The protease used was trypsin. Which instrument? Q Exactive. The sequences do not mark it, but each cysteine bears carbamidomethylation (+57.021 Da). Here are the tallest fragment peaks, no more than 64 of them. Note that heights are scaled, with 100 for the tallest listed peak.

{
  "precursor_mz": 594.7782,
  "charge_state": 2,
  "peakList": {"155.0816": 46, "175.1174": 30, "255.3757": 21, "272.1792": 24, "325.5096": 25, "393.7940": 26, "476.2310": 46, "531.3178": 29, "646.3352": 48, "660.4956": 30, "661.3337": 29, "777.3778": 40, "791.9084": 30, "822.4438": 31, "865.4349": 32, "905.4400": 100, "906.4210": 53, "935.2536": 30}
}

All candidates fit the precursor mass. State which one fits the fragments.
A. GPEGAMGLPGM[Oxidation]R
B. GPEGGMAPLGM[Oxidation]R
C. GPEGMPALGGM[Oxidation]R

A, i.e. GPEGAMGLPGM[Oxidation]R.

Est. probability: 98%
Peak labels: b2+ = 155.08 | y1+ = 175.12 | y4+ = 476.23 | y6+ = 646.34 | y7+ = 777.38 | y9+ = 905.44